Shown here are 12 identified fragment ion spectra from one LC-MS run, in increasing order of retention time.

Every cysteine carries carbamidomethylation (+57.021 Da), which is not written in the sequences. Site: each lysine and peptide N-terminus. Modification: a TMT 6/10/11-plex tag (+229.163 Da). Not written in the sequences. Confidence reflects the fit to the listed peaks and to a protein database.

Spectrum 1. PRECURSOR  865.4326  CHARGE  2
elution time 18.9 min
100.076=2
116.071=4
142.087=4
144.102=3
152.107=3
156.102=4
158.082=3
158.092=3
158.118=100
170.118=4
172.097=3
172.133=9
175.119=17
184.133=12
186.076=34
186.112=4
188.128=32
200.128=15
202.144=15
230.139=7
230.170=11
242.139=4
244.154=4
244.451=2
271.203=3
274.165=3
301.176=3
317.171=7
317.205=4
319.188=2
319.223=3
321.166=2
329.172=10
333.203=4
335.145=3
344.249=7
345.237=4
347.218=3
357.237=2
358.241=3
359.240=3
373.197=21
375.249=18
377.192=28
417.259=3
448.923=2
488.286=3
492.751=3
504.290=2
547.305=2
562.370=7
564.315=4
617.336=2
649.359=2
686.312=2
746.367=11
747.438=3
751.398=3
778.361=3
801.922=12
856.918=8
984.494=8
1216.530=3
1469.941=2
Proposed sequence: RQPEEDEEELAR
Match probability: 0.90
Explained intensity: 14%
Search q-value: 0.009
Order not fixed by the main ion series: R1-Q2, P3-D6, L10-A11
Peak labels: 158.092 -> y1-NH3, 175.119 -> y1, 230.170 -> cleaved tag, 359.240 -> y3, 488.286 -> y4, 492.751 -> b6++, 686.312 -> b9++, 746.367 -> y6, 856.918 -> precursor-NH3++, 984.494 -> b6, 1216.530 -> y10

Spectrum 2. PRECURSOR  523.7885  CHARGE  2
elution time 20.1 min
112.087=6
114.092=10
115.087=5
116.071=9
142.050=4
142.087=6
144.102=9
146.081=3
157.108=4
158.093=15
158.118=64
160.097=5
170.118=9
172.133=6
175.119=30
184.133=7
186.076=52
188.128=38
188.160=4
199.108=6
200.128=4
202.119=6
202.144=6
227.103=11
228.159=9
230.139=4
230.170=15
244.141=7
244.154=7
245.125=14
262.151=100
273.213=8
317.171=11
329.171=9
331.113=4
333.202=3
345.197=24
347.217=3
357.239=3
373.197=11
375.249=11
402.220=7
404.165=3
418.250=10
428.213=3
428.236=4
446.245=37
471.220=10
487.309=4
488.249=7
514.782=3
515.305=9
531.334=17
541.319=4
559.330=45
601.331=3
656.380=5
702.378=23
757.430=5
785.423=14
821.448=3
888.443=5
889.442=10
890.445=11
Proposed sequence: DTLPESR
Match probability: 0.99
Explained intensity: 52%
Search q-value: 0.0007
Order not fixed by the main ion series: none
Peak labels: 112.087 -> R-NH3 immonium, 157.108 -> y1-H2O, 158.093 -> y1-NH3, 175.119 -> y1, 199.108 -> int. PE-CO, 227.103 -> int. PE, 230.170 -> cleaved tag, 244.141 -> y2-H2O, 245.125 -> y2-NH3, 262.151 -> y2, 345.197 -> b1, 418.250 -> a2, 428.236 -> b2-H2O, 446.245 -> b2, 471.220 -> y4-NH3, 488.249 -> y4, 514.782 -> precursor-H2O++, 531.334 -> a3, 541.319 -> b3-H2O, 559.330 -> b3, 601.331 -> y5, 656.380 -> b4, 702.378 -> y6, 757.430 -> a5, 785.423 -> b5

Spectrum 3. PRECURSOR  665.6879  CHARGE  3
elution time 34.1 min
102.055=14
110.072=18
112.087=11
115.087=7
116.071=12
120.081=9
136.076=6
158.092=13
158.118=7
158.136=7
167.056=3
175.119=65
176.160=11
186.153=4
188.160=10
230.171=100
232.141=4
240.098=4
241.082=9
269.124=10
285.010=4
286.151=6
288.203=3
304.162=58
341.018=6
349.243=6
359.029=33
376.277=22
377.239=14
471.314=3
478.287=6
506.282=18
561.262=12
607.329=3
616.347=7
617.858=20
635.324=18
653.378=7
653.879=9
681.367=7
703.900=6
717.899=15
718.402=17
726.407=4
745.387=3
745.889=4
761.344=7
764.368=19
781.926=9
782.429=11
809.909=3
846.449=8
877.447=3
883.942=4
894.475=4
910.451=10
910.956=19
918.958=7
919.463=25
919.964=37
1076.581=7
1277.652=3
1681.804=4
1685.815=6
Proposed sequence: FEEEIKAEQEER
Match probability: 0.99
Explained intensity: 60%
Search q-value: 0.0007
Order not fixed by the main ion series: none
Peak labels: 102.055 -> E immonium, 112.087 -> R-NH3 immonium, 120.081 -> F immonium, 158.092 -> y1-NH3, 175.119 -> y1, 230.171 -> cleaved tag, 286.151 -> y2-H2O, 304.162 -> y2, 349.243 -> a1, 377.239 -> b1, 478.287 -> a2, 506.282 -> b2, 561.262 -> y4, 607.329 -> a3, 616.347 -> y8++, 617.858 -> b6++, 635.324 -> b3, 653.378 -> b7++, 653.879 -> b7++ 13C, 717.899 -> b8++, 718.402 -> b8++ 13C, 745.387 -> y10++, 745.889 -> y10++ 13C, 761.344 -> y6, 764.368 -> b4, 781.926 -> b9++, 782.429 -> b9++ 13C, 809.909 -> y11++, 846.449 -> b10++, 877.447 -> b5

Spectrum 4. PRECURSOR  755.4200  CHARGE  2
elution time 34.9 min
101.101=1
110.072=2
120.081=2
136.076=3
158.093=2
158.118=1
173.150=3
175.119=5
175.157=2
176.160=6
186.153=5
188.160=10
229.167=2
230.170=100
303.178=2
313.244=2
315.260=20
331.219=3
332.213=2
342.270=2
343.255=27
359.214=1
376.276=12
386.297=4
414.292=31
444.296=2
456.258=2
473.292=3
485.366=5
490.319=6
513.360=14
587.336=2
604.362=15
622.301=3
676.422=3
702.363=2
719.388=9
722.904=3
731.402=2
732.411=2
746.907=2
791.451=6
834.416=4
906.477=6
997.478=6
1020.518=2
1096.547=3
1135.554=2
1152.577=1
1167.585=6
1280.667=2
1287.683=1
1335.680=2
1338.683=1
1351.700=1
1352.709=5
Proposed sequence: IAVYDDNNK
Match probability: 0.99
Explained intensity: 78%
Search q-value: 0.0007
Order not fixed by the main ion series: none
Peak labels: 136.076 -> Y immonium, 230.170 -> cleaved tag, 315.260 -> a1, 343.255 -> b1, 376.276 -> y1, 386.297 -> a2, 414.292 -> b2, 473.292 -> y2-NH3, 485.366 -> a3, 490.319 -> y2, 513.360 -> b3, 587.336 -> y3-NH3, 604.362 -> y3, 676.422 -> b4, 702.363 -> y4-NH3, 719.388 -> y4, 746.907 -> precursor-NH3++, 791.451 -> b5, 834.416 -> y5, 906.477 -> b6, 997.478 -> y6, 1020.518 -> b7, 1096.547 -> y7, 1167.585 -> y8

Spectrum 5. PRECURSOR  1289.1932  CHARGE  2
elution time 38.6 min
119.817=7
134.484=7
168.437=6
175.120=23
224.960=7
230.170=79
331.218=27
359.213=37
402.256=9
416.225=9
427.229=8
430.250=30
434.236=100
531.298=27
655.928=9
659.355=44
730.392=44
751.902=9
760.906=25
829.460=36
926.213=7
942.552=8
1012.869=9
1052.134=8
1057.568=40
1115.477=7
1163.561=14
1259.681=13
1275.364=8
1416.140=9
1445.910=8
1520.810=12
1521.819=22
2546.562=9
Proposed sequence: EATQAVLDKPETLSSDASTR
Match probability: 0.99
Explained intensity: 83%
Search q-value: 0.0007
Order not fixed by the main ion series: P10-D16, A17-T19
Peak labels: 175.120 -> y1, 230.170 -> cleaved tag, 331.218 -> a1, 359.213 -> b1, 402.256 -> a2, 416.225 -> y4-H2O, 430.250 -> b2, 434.236 -> y4, 531.298 -> b3, 659.355 -> b4, 730.392 -> b5, 751.902 -> y12-H2O++, 760.906 -> y12++, 829.460 -> b6, 942.552 -> b7, 1057.568 -> b8, 1163.561 -> y11, 1520.810 -> y12, 1521.819 -> y12 13C

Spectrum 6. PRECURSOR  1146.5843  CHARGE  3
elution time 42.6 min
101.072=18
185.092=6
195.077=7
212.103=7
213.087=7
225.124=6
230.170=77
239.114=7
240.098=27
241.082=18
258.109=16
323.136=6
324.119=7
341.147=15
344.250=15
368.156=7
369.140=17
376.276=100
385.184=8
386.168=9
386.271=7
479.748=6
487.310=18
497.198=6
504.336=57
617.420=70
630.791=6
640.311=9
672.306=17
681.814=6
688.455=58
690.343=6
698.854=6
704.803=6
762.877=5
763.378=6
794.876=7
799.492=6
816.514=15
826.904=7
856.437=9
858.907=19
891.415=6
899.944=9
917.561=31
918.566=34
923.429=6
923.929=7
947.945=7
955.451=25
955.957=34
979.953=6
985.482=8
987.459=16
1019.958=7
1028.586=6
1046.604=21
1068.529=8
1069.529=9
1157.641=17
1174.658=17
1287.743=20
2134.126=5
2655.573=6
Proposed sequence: RM(ox)EEEEM(ox)QTVQQEQILQETQALQK
Match probability: 0.90
Explained intensity: 63%
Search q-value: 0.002
Order not fixed by the main ion series: M2-I15
Peak labels: 101.072 -> Q immonium, 230.170 -> cleaved tag, 240.098 -> int. QE-H2O, 258.109 -> int. QE, 368.156 -> int. QQE-H2O, 376.276 -> y1, 386.168 -> int. QQE, 386.271 -> b1, 487.310 -> y2-NH3, 504.336 -> y2, 617.420 -> y3, 688.455 -> y4, 704.803 -> b9-NH3++, 799.492 -> y5-NH3, 816.514 -> y5, 856.437 -> b5-CH4SO, 917.561 -> y6, 918.566 -> y6 13C, 985.482 -> b6-CH4SO, 1028.586 -> y7-H2O, 1046.604 -> y7, 1157.641 -> y8-NH3, 1174.658 -> y8, 1287.743 -> y9

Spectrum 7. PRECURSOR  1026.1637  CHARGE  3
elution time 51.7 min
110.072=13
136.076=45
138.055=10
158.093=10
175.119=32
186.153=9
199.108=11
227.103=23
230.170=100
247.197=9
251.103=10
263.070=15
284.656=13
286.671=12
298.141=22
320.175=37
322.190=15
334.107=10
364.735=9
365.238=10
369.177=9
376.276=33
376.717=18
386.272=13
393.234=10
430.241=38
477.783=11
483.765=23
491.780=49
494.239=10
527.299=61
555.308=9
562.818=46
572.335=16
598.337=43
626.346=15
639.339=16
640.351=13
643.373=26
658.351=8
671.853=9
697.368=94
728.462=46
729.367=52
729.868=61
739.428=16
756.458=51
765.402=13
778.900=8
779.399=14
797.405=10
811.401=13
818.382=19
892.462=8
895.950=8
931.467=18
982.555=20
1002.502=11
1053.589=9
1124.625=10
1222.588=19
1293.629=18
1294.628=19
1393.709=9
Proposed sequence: RGEAIPEAAAM(ox)DYVAGYALCLDM(ox)TAR
Match probability: 0.99
Explained intensity: 71%
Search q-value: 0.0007
Order not fixed by the main ion series: G2-E3, P6-E7, Y13-A15, G16-D22, M23-A25
Peak labels: 136.076 -> Y immonium, 158.093 -> y1-NH3, 175.119 -> y1, 199.108 -> int. PE-CO, 227.103 -> int. PE, 230.170 -> cleaved tag, 263.070 -> int. M(ox)D, 286.671 -> b3++, 298.141 -> int. PEA, 322.190 -> b4++, 334.107 -> int. AM(ox)D, 369.177 -> int. PEAA, 386.272 -> b1, 430.241 -> y4-CH4SO, 491.780 -> b7++, 494.239 -> y4, 527.299 -> b8++, 555.308 -> b3-NH3, 562.818 -> b9++, 572.335 -> b3, 598.337 -> b10++, 626.346 -> b4-NH3, 643.373 -> b4, 658.351 -> y6-CH4SO, 671.853 -> b11++, 728.462 -> a5, 729.367 -> b12++, 729.868 -> b12++ 13C, 739.428 -> b5-NH3, 756.458 -> b5, 818.382 -> y7-CH4SO, 895.950 -> b15++, 931.467 -> y8-CH4SO, 982.555 -> b7, 1002.502 -> y9-CH4SO, 1053.589 -> b8, 1124.625 -> b9, 1222.588 -> y11-CH4SO, 1293.629 -> y12-CH4SO, 1294.628 -> y12-CH4SO 13C

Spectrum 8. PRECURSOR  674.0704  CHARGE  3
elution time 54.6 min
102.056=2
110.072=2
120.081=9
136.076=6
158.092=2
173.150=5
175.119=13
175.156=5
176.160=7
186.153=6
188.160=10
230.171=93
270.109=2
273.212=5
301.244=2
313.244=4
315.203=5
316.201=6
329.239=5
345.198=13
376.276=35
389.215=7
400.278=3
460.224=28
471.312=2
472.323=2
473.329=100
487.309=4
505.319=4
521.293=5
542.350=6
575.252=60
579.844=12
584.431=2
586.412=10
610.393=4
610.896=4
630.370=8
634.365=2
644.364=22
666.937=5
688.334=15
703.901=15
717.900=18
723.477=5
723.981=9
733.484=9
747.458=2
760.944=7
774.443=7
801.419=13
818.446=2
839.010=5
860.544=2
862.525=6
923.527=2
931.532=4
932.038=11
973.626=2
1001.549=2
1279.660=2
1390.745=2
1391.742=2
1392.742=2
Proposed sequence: DDDIIKEFLPK
Match probability: 0.99
Explained intensity: 72%
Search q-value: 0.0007
Order not fixed by the main ion series: none
Peak labels: 102.056 -> E immonium, 120.081 -> F immonium, 230.171 -> cleaved tag, 345.198 -> b1, 376.276 -> y1, 460.224 -> b2, 473.329 -> y2, 487.309 -> int. KE, 575.252 -> b3, 579.844 -> b6++, 584.431 -> int. IIK, 586.412 -> y3, 610.393 -> y6++, 610.896 -> y6++ 13C, 644.364 -> b7++, 666.937 -> y7++, 688.334 -> b4, 717.900 -> b8++, 723.477 -> y8++, 723.981 -> y8++ 13C, 733.484 -> y4, 747.458 -> int. IKEF, 774.443 -> b9++, 801.419 -> b5, 862.525 -> y5

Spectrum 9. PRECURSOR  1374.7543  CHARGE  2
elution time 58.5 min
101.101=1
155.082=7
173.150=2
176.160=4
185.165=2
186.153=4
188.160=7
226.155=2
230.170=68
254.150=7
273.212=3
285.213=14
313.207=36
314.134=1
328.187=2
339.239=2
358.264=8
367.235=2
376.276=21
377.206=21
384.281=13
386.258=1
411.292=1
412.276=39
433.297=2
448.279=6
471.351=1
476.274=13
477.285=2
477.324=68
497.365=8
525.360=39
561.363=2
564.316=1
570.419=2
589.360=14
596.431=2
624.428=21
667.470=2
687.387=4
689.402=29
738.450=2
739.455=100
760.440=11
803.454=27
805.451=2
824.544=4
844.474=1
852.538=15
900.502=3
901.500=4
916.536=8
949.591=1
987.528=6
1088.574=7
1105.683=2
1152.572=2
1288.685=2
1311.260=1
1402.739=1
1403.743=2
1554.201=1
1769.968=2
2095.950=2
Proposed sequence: M(ox)VLVDLPGVINTVTSGM(ox)APDTK
Match probability: 0.90
Explained intensity: 79%
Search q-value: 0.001
Order not fixed by the main ion series: V4-D5, P7-V13, T14-M17, P19-D20
Peak labels: 230.170 -> cleaved tag, 254.150 -> int. PGV, 314.134 -> int. PDT, 328.187 -> int. LVD, 358.264 -> y1-H2O, 367.235 -> int. LPGV, 376.276 -> y1, 377.206 -> b1, 412.276 -> b2-CH4SO, 448.279 -> a2, 476.274 -> b2, 477.324 -> y2, 525.360 -> b3-CH4SO, 561.363 -> a3, 589.360 -> b3, 624.428 -> b4-CH4SO, 689.402 -> y4, 739.455 -> b5-CH4SO, 760.440 -> y5, 803.454 -> b5, 852.538 -> b6-CH4SO, 900.502 -> y7-CH4SO, 916.536 -> b6, 949.591 -> b7-CH4SO, 987.528 -> y8-CH4SO, 1088.574 -> y9-CH4SO, 1105.683 -> b9-CH4SO, 1152.572 -> y9, 1402.739 -> y12-CH4SO, 1403.743 -> y12-CH4SO 13C

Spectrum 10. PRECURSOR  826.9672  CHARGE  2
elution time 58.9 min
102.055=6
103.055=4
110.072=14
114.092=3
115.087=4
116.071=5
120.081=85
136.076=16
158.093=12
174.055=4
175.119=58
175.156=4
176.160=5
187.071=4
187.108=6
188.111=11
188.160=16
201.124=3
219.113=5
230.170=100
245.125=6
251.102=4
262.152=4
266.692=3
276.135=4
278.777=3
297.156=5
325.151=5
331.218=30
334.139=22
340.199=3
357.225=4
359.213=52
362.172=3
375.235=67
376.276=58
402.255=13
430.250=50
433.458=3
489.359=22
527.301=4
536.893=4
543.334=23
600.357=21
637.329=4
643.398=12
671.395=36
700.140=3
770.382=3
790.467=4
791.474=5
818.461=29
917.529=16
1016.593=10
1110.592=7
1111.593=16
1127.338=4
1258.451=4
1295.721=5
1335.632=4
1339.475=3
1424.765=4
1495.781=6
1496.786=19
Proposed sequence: EALGAFVVFDISR
Match probability: 0.99
Explained intensity: 68%
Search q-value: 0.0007
Order not fixed by the main ion series: F9-D10
Peak labels: 102.055 -> E immonium, 120.081 -> F immonium, 158.093 -> y1-NH3, 175.119 -> y1, 201.124 -> int. IS, 219.113 -> int. AF, 230.170 -> cleaved tag, 245.125 -> y2-NH3, 262.152 -> y2, 276.135 -> int. GAF, 331.218 -> a1, 357.225 -> y3-H2O, 359.213 -> b1, 362.172 -> int. VFD, 375.235 -> y3, 402.255 -> a2, 430.250 -> b2, 543.334 -> b3, 600.357 -> b4, 637.329 -> y5, 643.398 -> a5, 671.395 -> b5, 790.467 -> a6, 818.461 -> b6, 917.529 -> b7, 1016.593 -> b8, 1110.592 -> y10

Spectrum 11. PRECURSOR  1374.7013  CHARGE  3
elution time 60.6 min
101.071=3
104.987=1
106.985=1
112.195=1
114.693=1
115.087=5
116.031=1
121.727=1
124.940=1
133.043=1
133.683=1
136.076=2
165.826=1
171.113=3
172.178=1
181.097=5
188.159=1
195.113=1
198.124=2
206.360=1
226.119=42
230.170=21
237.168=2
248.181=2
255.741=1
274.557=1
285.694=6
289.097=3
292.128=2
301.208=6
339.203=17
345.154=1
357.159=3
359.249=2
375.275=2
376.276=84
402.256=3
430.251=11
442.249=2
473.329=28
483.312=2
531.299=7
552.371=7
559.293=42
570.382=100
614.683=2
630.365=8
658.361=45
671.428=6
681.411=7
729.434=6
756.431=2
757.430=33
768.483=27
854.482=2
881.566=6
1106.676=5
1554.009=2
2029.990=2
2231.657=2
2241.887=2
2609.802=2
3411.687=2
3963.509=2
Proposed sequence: AEEVVPPAMYQFSQYVCQQTGLEMPQLPTPPK
Match probability: 0.90
Explained intensity: 90%
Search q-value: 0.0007
Order not fixed by the main ion series: P7-M24, P25-Q26
Peak labels: 101.071 -> Q immonium, 133.043 -> C(cam) immonium, 136.076 -> Y immonium, 171.113 -> int. GL, 195.113 -> int. PP, 198.124 -> int. PQ-CO, 226.119 -> int. PQ, 230.170 -> cleaved tag, 237.168 -> y2++, 285.694 -> y3++, 289.097 -> int. CQ, 292.128 -> int. YQ, 301.208 -> b1, 339.203 -> int. PQL, 357.159 -> int. MPQ, 359.249 -> y1-NH3, 376.276 -> y1, 402.256 -> a2, 430.251 -> b2, 473.329 -> y2, 531.299 -> a3, 552.371 -> y3-H2O, 559.293 -> b3, 570.382 -> y3, 630.365 -> a4, 658.361 -> b4, 671.428 -> y4, 729.434 -> a5, 757.430 -> b5, 768.483 -> y5, 854.482 -> b6, 881.566 -> y6, 1106.676 -> y8

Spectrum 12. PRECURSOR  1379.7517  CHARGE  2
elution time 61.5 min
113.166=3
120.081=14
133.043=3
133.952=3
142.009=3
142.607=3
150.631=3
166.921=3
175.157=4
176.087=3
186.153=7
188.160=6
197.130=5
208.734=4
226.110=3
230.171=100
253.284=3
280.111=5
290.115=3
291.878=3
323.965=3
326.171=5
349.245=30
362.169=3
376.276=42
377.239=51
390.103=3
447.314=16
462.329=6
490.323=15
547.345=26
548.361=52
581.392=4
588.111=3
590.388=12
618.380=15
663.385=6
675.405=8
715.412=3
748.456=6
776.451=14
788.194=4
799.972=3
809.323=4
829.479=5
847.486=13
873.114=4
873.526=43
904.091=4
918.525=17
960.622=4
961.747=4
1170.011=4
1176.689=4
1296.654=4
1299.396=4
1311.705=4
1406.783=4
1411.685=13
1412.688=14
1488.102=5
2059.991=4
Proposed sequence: FLGAGTAACFADLLTFPLDTAK
Match probability: 0.99
Explained intensity: 79%
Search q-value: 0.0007
Order not fixed by the main ion series: C9-A11, L13-F16, P17-L18
Peak labels: 120.081 -> F immonium, 133.043 -> C(cam) immonium, 230.171 -> cleaved tag, 326.171 -> int. PLD, 349.245 -> a1, 376.276 -> y1, 377.239 -> b1, 447.314 -> y2, 462.329 -> a2, 490.323 -> b2, 547.345 -> b3, 548.361 -> y3, 590.388 -> a4, 618.380 -> b4, 663.385 -> y4, 675.405 -> b5, 748.456 -> a6, 776.451 -> b6, 829.479 -> b7-H2O, 847.486 -> b7, 873.526 -> y6, 918.525 -> b8, 1296.654 -> b11, 1411.685 -> b12, 1412.688 -> b12 13C

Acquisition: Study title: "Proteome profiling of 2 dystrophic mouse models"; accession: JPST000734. Sample organism: Mus musculus. Recorded for this sample: strain: C57BL/6 background; material: tibialis anterior muscle; health: mixed: healthy and Duchenne muscular dystrophy models; time: 80 weeks of age; multiplexed genotypes: wild type, mdx, mdx52 (3 mice each); fraction: IEF fraction 31. Protease used: trypsin. Recorded with HCD fragmentation (instrument: Q Exactive).